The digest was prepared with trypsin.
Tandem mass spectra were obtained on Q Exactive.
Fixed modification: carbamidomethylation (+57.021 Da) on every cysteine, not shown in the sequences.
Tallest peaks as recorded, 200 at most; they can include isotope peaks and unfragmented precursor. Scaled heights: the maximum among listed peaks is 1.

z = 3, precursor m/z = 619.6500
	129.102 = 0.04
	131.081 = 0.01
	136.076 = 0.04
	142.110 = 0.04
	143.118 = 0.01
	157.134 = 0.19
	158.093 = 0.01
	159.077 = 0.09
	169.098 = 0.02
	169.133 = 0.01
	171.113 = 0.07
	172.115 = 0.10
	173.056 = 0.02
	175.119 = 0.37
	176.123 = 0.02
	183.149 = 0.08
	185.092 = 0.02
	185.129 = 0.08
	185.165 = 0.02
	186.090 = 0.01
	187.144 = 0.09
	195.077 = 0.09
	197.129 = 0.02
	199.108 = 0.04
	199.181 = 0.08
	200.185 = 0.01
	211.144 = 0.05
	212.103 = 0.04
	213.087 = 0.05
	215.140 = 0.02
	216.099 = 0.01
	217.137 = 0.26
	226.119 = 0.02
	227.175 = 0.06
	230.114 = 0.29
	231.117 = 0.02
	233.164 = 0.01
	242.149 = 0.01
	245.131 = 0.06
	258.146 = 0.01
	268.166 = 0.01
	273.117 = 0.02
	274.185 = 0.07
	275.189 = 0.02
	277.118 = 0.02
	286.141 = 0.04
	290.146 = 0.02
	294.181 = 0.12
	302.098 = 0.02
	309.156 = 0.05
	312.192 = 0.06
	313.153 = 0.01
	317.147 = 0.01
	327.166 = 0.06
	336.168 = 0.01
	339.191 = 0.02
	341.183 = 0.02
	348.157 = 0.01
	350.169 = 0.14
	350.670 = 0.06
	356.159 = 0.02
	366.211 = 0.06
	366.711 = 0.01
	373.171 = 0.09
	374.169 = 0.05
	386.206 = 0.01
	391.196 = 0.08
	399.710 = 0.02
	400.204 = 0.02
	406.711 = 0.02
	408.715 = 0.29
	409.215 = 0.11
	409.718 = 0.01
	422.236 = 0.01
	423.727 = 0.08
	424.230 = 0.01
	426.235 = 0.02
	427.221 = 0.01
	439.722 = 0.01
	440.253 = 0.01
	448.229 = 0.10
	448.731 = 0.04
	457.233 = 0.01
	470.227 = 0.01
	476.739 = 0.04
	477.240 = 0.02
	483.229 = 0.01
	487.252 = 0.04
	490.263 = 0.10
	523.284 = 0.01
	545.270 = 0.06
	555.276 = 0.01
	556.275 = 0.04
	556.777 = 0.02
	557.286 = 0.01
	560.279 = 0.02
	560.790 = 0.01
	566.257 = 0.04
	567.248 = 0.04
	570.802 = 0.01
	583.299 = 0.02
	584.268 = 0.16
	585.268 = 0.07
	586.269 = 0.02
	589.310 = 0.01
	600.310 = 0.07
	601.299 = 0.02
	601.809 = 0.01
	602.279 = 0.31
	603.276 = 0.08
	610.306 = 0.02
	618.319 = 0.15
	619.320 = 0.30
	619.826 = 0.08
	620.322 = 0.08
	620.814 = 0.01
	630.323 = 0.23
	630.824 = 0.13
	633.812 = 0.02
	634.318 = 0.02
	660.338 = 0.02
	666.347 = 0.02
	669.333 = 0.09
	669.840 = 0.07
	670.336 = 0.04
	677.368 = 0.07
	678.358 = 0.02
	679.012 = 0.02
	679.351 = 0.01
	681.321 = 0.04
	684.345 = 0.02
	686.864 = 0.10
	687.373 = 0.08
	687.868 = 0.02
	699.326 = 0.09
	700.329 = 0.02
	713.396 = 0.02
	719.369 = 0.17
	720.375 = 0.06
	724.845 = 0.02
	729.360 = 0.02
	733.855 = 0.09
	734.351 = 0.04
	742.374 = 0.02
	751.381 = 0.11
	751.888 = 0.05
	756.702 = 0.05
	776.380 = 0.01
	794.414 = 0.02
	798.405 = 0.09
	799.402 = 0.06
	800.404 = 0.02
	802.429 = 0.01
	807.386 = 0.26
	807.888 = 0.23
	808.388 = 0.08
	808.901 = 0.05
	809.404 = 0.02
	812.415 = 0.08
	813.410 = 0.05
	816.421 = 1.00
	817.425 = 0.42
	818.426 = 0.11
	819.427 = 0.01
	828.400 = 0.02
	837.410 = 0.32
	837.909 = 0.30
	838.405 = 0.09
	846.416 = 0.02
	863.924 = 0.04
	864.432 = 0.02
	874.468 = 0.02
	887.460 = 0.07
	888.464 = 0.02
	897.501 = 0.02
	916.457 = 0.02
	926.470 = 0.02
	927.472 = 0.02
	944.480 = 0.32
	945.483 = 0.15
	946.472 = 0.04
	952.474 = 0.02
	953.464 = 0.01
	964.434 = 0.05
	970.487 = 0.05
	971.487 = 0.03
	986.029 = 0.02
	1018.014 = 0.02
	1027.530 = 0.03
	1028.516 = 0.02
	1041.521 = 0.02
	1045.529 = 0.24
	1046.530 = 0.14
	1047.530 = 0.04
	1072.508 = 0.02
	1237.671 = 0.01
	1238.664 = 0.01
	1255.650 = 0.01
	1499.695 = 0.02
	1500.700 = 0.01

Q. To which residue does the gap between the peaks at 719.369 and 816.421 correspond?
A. The gap comes to 97.052. The residue that fits is proline (P), residue mass 97.053.

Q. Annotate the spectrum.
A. [(175.119, "y1 +R"), (290.146, "y2 +D"), (391.196, "y3 +T"), (490.263, "y4 +V"), (719.369, "y6 +TQ"), (816.421, "y7 +P"), (408.715, "y7^2+"), (887.460, "y8 +A"), (944.480, "y9 +G"), (1045.529, "y10 +T"), (230.114, "b2 +TQ"), (317.147, "b3 +S"), (374.169, "b4 +G"), (487.252, "b5 +L"), (602.279, "b6 +D"), (699.326, "b7 +P"), (812.415, "b8 +L"), (970.487, "b10 +TG"), (1041.521, "b11 +A"), (158.093, "y1-NH3"), (273.117, "y2-NH3"), (600.310, "y5-H2O"), (601.299, "y5-NH3"), (798.405, "y7-H2O"), (399.710, "y7-H2O^2+"), (400.204, "y7-NH3^2+"), (926.470, "y9-H2O"), (570.802, "y11-H2O^2+"), (212.103, "b2-H2O"), (213.087, "b2-NH3"), (356.159, "b4-H2O"), (470.227, "b5-NH3"), (584.268, "b6-H2O"), (681.321, "b7-H2O"), (952.474, "b10-H2O"), (953.464, "b10-NH3"), (131.081, "int(TG-CO)"), (143.118, "int(GL-CO)"), (159.077, "int(TG)"), (169.098, "int(AP)"), (171.113, "int(GL)"), (183.149, "int(PL-CO)"), (187.144, "int(LT-CO)"), (197.129, "int(LT-H2O)"), (199.108, "int(PT)"), (211.144, "int(PL)"), (215.140, "int(LT)"), (216.099, "int(QS)"), (226.119, "int(GAP)"), (258.146, "int(SGL)"), (286.141, "int(GLD)"), (294.181, "int(PLT-H2O)"), (309.156, "int(PTQ-H2O)"), (312.192, "int(PLT)"), (327.166, "int(PTQ)"), (373.171, "int(SGLD)"), (386.206, "int(QSGL)"), (426.235, "int(PTQV)"), (427.221, "int(DPLT)"), (440.253, "int(PLTGA)"), (176.123, "y1 isotope"), (231.117, "b2 isotope"), (409.215, "y7^2+ isotope"), (409.718, "y7^2+ 2nd isotope"), (585.268, "b6-H2O isotope"), (586.269, "b6-H2O 2nd isotope"), (603.276, "b6 isotope"), (700.329, "b7 isotope"), (720.375, "y6 isotope"), (799.402, "y7-H2O isotope"), (800.404, "y7-H2O 2nd isotope"), (817.425, "y7 isotope"), (818.426, "y7 2nd isotope"), (819.427, "y7 3rd isotope"), (888.464, "y8 isotope"), (927.472, "y9-H2O isotope"), (945.483, "y9 isotope"), (971.487, "b10 isotope"), (1046.530, "y10 isotope"), (1047.530, "y10 2nd isotope")]

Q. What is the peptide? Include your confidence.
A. TQSGLDPLTGAPTQVTDR - 99%

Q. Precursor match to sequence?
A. Error in ppm: +0.3 (calculated m/z 619.6498).

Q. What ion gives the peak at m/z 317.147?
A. The peak at m/z 317.147 is the ion b3, which here means the first 3 residues (TQS), charge 1+.